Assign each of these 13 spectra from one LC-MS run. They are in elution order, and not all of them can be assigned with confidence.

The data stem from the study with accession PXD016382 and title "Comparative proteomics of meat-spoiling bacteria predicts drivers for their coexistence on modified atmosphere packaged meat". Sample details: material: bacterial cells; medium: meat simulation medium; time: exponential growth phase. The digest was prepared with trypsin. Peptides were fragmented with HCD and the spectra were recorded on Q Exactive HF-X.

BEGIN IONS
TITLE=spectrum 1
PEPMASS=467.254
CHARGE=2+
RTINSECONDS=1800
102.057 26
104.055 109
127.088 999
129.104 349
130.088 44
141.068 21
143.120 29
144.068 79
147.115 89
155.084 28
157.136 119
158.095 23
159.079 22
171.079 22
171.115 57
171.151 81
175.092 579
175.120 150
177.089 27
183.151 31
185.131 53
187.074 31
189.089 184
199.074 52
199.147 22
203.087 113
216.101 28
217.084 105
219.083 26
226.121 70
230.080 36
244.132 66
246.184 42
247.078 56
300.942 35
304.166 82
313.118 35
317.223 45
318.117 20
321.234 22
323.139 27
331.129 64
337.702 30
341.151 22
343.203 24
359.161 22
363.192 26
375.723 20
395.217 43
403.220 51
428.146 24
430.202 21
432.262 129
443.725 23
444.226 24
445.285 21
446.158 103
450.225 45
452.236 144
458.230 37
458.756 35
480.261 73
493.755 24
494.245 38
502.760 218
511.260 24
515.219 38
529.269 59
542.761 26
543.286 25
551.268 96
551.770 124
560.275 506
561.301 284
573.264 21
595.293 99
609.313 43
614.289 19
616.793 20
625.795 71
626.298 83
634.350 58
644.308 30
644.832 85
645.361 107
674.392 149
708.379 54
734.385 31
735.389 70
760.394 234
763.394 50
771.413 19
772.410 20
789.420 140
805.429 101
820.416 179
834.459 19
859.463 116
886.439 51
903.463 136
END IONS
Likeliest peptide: IGEALSSEK (85%); other (15%)
Measured neutral mass: 932.493 Da
Identified fragments:
129.10 y1-H2O
820.42 y8
147.12 y1
634.35 y6
171.12 b2
763.39 y7
450.23 y4
130.09 y1-NH3
143.12 a2
102.06 Imm-E
363.19 y3

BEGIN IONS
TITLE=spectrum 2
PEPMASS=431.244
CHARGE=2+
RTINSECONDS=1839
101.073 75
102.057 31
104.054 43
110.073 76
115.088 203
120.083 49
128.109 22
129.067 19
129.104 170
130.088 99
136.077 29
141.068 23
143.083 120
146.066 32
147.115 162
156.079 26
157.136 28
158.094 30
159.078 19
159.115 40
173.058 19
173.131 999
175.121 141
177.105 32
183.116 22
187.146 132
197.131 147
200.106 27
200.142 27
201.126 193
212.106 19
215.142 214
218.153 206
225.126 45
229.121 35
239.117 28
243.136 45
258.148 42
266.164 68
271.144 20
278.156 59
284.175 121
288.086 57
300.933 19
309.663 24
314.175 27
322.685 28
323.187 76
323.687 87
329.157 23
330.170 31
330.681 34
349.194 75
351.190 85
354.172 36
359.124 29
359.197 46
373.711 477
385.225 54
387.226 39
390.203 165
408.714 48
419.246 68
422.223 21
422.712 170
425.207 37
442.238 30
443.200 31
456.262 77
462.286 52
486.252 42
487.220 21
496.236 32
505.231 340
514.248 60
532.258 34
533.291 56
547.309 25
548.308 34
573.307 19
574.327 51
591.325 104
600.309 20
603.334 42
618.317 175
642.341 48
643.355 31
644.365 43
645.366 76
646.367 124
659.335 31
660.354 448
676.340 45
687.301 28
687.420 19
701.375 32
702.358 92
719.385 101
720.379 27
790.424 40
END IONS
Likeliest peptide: SLGFATHK via the M+1 peak (99%)
Measured neutral mass: 860.473 Da (M+1 peak)
Identified fragments:
173.13 a2
660.35 y6
201.13 b2
129.10 y1-H2O
147.12 y1
284.18 y2
130.09 y1-NH3
456.26 y4
110.07 Imm-H
266.16 y2-H2O
385.23 y3
120.08 Imm-F
642.34 y6-H2O
603.33 y5
258.15 b3
387.23 y7++
330.68 y6++
183.12 b2-H2O
422.22 prec-NH3++

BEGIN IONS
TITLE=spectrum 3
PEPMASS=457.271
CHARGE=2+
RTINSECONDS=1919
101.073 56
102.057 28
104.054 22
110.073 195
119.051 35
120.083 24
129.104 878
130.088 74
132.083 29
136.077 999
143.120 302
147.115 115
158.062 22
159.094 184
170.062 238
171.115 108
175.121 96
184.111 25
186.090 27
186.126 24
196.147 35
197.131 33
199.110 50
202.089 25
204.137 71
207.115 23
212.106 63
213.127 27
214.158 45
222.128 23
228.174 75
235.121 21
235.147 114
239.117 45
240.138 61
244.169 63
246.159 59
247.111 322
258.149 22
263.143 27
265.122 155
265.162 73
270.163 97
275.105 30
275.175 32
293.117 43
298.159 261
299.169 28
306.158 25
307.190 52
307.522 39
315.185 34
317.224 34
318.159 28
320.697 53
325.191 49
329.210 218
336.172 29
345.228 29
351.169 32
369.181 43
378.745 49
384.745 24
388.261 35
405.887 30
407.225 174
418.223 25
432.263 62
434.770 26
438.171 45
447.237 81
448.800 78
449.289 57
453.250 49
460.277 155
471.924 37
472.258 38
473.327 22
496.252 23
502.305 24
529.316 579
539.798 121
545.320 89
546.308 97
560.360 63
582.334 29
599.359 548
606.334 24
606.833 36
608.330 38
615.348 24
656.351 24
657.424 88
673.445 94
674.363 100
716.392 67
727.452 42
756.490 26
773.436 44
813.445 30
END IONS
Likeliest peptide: WKPNLQK (99%)
Measured neutral mass: 912.527 Da
Identified fragments:
129.10 y1-H2O
599.36 y5
298.16 b2-NH3
159.09 Imm-W
147.12 y1
130.09 y1-NH3
101.07 Imm-Q
727.45 y6
388.26 y3
315.19 b2
275.18 y2
582.33 y5-NH3
502.31 y4
258.15 y2-NH3

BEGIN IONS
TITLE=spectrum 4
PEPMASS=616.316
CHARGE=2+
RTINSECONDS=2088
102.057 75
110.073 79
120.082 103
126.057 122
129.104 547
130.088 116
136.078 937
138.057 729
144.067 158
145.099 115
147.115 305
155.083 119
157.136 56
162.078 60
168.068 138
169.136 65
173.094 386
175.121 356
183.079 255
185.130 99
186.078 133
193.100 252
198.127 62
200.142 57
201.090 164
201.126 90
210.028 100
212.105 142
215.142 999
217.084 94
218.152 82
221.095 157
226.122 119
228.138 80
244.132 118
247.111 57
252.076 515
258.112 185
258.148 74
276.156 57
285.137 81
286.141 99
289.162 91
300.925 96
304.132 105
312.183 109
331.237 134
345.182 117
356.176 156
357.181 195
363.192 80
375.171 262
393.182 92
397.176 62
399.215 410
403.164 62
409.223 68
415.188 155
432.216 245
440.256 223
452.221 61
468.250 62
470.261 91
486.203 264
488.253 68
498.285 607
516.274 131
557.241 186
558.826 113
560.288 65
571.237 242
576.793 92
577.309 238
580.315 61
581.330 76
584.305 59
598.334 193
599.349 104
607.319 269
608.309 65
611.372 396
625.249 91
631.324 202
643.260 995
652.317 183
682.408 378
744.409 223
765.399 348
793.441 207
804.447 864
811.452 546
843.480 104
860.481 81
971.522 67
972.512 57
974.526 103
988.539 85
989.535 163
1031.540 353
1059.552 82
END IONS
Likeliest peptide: EAGYT(fo)AIVSHR (90%)
Measured neutral mass: 1230.617 Da
Identified fragments:
136.08 Imm-Y
498.29 y4
811.45 y7
399.22 y3
611.37 y5
173.09 a2
682.41 y6
175.12 y1
1031.54 y9
183.08 b2-H2O
793.44 y7-H2O
258.11 b3
201.09 b2
516.27 y9++
312.18 y2
974.53 y8
110.07 Imm-H
102.06 a1
403.16 b4-H2O

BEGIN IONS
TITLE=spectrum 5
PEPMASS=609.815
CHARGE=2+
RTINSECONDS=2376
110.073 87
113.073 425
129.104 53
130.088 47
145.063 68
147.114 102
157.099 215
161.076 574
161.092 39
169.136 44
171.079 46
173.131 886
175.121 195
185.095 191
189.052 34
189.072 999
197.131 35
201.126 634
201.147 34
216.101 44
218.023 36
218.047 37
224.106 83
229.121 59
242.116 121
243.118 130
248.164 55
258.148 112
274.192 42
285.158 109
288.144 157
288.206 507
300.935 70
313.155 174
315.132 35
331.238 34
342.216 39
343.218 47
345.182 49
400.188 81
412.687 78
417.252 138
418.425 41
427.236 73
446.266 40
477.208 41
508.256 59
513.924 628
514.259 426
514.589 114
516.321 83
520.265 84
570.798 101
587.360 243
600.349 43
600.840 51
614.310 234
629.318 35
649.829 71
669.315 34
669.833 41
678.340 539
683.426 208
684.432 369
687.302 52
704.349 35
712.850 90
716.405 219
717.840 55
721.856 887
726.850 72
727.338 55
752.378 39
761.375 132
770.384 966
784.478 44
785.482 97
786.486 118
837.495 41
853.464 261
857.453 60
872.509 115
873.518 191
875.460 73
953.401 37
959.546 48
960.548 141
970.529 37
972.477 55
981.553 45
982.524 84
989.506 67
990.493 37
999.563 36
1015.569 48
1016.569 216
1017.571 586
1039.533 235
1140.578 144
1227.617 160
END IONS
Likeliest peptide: DLNSENVDALK via the M+1 peak (55%); other (45%)
Measured neutral mass: 1217.615 Da (M+1 peak)
Identified fragments:
201.13 a2
147.11 y1
875.46 y8
989.51 y9
857.45 y8-H2O
229.12 b2
972.48 y9-NH3
129.10 y1-H2O
130.09 y1-NH3
446.27 y4
331.24 y3

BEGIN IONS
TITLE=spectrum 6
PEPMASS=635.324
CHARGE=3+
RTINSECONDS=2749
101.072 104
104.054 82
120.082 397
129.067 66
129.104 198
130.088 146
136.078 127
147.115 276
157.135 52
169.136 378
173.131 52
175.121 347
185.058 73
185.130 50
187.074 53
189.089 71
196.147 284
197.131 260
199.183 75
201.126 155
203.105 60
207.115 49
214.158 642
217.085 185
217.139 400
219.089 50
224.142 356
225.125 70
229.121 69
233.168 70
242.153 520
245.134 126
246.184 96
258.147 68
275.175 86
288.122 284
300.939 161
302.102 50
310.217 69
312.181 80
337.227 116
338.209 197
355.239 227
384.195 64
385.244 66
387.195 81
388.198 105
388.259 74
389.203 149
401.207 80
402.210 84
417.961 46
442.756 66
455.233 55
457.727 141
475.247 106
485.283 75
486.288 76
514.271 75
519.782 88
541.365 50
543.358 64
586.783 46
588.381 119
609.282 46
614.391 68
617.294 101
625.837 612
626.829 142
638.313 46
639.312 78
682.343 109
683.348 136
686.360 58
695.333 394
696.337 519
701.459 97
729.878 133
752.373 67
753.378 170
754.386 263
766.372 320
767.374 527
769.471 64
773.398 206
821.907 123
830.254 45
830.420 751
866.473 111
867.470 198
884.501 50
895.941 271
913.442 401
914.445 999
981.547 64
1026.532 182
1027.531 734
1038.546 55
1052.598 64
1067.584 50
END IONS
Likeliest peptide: IMNSSMQIDDVEPLRR (99%)
Measured neutral mass: 1902.950 Da
Identified fragments:
830.42 y14++
217.14 a2
175.12 y1
895.94 y15++
773.40 y13++
867.47 y7-NH3
729.88 y12++
245.13 b2
821.91 y14-NH3++
101.07 Imm-Q
104.05 Imm-M
442.76 y7++
385.24 y6++
769.47 y6
686.36 y11++
884.50 y7
541.37 y4

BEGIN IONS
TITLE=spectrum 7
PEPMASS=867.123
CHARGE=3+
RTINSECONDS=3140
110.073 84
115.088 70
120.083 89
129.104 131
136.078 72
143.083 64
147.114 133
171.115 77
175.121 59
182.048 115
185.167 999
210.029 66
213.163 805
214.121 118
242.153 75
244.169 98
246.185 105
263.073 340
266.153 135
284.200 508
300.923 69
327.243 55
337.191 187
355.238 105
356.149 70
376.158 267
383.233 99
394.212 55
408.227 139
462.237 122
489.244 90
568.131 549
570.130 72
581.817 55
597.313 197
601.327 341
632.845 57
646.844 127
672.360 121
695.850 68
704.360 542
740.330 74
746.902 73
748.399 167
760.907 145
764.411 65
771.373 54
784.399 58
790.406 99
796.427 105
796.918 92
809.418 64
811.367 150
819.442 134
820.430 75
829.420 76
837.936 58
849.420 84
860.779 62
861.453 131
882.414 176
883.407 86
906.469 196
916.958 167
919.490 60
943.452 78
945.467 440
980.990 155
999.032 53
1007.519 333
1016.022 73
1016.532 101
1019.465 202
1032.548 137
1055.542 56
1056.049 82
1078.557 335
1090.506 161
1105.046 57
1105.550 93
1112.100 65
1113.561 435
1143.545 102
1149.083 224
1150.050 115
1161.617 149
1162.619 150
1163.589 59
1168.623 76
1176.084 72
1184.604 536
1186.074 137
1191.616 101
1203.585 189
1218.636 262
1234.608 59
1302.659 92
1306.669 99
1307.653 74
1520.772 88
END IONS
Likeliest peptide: DM(ox)LLNKPIHDVDIATSAFPEEVK via the M+1 peak (99%)
Measured neutral mass: 2598.347 Da (M+1 peak)
Identified fragments:
704.36 b12++
601.33 y5
263.07 b2
1078.56 y10
1007.52 y9
376.16 b3
597.31 b10++
906.47 y8
748.40 y6
760.91 b13++
819.44 y7
147.11 y1
129.10 y1-H2O
646.84 b11++
246.19 y2
796.43 b14++
1306.67 y12
489.24 b4
120.08 Imm-F
110.07 Imm-H
829.42 y15++
356.15 int PEE
695.85 b12-NH3++
1112.10 y20++
860.78 prec-H2O+++
837.94 b15-H2O++

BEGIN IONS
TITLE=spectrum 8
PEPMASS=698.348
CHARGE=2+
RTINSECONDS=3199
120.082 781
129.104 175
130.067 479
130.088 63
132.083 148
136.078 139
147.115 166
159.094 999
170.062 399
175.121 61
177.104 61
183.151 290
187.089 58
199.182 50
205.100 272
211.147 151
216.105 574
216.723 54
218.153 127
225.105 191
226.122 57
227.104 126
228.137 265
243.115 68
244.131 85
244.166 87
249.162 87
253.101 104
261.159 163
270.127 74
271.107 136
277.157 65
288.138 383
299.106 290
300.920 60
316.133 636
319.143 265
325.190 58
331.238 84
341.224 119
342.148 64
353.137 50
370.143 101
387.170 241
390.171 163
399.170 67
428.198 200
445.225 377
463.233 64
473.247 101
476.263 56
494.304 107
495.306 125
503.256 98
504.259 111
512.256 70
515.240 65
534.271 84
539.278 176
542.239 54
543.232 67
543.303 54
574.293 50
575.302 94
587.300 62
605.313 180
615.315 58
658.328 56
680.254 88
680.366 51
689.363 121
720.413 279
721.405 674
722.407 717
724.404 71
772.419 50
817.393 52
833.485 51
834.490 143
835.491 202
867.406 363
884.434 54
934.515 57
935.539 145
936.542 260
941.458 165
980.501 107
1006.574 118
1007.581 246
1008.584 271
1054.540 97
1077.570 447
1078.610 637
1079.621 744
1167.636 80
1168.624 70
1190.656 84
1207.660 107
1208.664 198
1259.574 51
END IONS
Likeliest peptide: FGNPIFDAAW(ox)NK (75%); other (25%)
Measured neutral mass: 1394.681 Da
Identified fragments:
159.09 Imm-W
120.08 Imm-F
445.23 y3-H2O
867.41 y7
205.10 b2
319.14 b3
605.31 y5
539.28 y9++
129.10 y1-H2O
147.12 y1
261.16 y2
980.50 y8
473.25 int PIFD
244.13 y2-NH3
534.27 y4
512.26 b5-NH3
399.17 b4-NH3
463.23 y3
130.09 y1-NH3
587.30 y10-H2O++
177.10 a2
325.19 int NPI
187.09 b2-H2O

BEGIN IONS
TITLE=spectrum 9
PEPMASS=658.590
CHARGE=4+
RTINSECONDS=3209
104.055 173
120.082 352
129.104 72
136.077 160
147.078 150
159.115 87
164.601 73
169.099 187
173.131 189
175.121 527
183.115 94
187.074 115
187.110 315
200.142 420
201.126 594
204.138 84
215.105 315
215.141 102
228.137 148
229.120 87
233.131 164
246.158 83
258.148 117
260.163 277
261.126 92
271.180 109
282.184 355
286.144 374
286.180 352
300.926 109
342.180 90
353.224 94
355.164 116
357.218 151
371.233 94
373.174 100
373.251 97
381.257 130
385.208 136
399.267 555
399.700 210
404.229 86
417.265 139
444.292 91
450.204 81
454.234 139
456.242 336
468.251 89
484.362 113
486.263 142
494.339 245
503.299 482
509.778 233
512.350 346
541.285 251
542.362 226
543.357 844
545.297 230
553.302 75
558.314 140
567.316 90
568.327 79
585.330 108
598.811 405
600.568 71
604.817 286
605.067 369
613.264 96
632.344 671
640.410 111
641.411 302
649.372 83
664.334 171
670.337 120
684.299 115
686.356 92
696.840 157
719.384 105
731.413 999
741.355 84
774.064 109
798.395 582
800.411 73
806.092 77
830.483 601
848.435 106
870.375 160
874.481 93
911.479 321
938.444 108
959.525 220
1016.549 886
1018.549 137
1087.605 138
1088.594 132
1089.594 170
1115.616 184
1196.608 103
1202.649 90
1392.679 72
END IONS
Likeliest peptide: VDPYLRPIYDAMN(deam)GIIGAEHTQR via the M+1 peak (90%)
Measured neutral mass: 2630.331 Da (M+1 peak)
Identified fragments:
798.40 y7
175.12 y1
598.81 y11++
605.07 y21++++ 13C
456.24 y8++
911.48 y8
187.11 a2
215.11 b2
604.82 y21++++
541.29 y4
399.70 y7++
104.06 Imm-M
664.33 y12++
136.08 Imm-Y
670.34 y5
719.38 y19+++
1196.61 y11
404.23 y3
806.09 y21+++

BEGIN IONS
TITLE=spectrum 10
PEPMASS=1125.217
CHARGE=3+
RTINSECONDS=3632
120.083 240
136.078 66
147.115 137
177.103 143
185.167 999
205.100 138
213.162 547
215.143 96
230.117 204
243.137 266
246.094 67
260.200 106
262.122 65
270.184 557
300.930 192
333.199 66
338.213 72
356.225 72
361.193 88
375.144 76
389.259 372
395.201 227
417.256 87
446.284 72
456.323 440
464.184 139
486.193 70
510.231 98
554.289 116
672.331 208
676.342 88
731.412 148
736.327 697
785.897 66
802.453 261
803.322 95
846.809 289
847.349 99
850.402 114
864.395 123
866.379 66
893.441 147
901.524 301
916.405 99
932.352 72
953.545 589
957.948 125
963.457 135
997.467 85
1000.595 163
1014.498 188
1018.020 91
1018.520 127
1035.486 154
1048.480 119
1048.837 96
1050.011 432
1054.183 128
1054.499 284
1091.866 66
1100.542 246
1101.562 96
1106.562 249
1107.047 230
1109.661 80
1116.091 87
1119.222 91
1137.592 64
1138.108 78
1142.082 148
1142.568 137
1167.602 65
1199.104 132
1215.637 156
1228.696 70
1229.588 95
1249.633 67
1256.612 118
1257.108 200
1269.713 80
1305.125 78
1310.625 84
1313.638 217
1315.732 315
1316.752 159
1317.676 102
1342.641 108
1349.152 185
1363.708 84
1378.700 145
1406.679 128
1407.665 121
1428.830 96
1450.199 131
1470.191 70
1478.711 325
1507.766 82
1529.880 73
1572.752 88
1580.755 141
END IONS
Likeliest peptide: VIGFGSDANDNAIALESENILEHVQPEDM(ox)TK via the M+1 peak (99%)
Measured neutral mass: 3372.629 Da (M+1 peak)
Identified fragments:
185.17 a2
736.33 y6
270.18 b3
213.16 b2
1050.01 y18++
389.26 a4
1478.71 y27++
1106.56 y19++
120.08 Imm-F
395.20 y3
1313.64 y23++
672.33 y6-CH4SO
1257.11 y22++ 13C
1014.50 y17++
1349.15 y24++
1142.08 y20++
893.44 y15++
1580.76 y29++
147.12 y1
963.46 y8
1199.10 y21++
1450.20 y26++
1406.68 y25++
1018.52 y18-CH4SO++ 13C
957.95 y16++
864.40 y7
1256.61 y22++
1342.64 y11
847.35 y7-NH3
510.23 y4
1119.22 prec-NH3+++
1018.02 y18-CH4SO++
676.34 b7
417.26 b4
1305.13 y23-NH3++
338.21 int ILE-H2O
356.23 int ILE
1470.19 y27-NH3++
1091.87 y30+++
262.12 int GFG

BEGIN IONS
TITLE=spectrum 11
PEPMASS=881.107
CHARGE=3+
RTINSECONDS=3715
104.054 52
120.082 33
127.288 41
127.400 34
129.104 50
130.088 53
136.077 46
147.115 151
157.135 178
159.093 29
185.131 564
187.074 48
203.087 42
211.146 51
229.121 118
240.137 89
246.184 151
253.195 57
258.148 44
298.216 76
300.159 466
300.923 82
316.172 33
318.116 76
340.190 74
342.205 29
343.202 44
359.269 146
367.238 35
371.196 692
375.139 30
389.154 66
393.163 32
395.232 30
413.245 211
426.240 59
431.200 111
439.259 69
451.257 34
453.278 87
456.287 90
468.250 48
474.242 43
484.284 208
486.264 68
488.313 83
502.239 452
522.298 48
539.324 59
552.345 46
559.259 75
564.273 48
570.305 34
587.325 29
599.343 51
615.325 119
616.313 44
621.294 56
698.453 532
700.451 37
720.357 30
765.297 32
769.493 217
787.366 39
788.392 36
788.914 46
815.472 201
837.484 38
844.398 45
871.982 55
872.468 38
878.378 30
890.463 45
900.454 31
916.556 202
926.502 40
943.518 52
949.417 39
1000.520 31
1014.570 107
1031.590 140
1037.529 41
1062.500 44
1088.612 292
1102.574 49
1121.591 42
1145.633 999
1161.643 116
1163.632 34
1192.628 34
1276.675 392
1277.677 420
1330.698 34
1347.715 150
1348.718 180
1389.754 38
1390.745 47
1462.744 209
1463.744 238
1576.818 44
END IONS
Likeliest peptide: AIDHVTFDIYEGEIFGLVGESGSGK via the M+1 peak (30%); other (70%)
Measured neutral mass: 2640.299 Da (M+1 peak)
Identified fragments:
185.13 b2
300.16 b3
157.14 a2
147.12 y1
621.29 y7
130.09 y1-NH3
129.10 y1-H2O
1102.57 y21++
564.27 y6
136.08 Imm-Y
890.46 y10
1037.53 y11
872.47 y10-H2O
120.08 Imm-F
720.36 y8

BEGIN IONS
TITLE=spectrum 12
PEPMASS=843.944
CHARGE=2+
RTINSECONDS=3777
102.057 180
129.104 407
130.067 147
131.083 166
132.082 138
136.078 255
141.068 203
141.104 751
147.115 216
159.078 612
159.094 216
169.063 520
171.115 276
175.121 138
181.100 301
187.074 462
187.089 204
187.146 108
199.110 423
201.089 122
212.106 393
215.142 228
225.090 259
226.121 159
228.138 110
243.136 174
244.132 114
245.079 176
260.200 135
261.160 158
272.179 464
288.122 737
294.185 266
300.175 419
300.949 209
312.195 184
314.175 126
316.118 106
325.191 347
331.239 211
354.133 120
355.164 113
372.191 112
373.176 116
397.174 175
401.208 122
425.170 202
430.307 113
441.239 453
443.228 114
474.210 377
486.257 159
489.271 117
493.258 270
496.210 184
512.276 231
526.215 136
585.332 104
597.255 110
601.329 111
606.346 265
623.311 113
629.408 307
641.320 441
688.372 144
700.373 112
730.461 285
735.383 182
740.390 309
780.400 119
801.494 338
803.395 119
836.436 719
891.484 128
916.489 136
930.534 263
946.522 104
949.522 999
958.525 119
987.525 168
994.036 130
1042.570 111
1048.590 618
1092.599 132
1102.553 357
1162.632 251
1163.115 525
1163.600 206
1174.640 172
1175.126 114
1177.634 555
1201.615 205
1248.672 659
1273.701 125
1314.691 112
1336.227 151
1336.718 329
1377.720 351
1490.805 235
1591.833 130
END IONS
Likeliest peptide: S(fo)KELVDALDALEAER (35%); (fo)-SKELVDALDALEAER (5%); other (60%)
Measured neutral mass: 1685.873 Da
Identified fragments (top candidate):
1102.55 y10
1201.62 y11
102.06 Imm-E
987.53 y9
486.26 b4
226.12 b2-H2O
688.37 y6
175.12 y1
916.49 y8
803.40 y7
373.18 b3
244.13 b2
355.16 b3-H2O
1314.69 y12
585.33 b5

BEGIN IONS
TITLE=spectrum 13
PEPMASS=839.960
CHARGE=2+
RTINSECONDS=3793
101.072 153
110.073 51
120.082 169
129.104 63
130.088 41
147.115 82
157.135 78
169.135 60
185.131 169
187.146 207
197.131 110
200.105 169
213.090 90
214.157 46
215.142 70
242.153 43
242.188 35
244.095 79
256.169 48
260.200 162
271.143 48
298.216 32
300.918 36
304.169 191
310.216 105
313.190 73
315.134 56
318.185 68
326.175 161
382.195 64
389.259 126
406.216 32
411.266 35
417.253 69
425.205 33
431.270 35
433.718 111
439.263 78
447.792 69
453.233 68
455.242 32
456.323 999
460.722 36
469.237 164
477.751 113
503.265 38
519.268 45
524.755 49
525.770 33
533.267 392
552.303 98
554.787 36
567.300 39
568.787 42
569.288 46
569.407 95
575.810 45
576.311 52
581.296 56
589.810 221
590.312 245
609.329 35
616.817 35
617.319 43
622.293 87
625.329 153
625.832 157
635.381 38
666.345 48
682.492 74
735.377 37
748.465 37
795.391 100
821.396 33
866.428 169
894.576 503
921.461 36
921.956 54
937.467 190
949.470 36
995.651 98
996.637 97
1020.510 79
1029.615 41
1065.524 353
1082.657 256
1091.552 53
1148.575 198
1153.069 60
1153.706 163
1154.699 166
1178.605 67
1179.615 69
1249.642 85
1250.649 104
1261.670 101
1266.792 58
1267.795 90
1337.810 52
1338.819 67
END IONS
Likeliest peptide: VGFILGAADVISEMQK via the M+1 peak (90%)
Measured neutral mass: 1677.905 Da (M+1 peak)
Identified fragments:
1148.58 y11
304.17 b3
120.08 Imm-F
101.07 Imm-Q
389.26 a4
1261.67 y12
622.29 y5
147.12 y1
1020.51 y9
417.25 b4
129.10 a2
1091.55 y10
130.09 y1-NH3
735.38 y6
949.47 y8
406.22 y3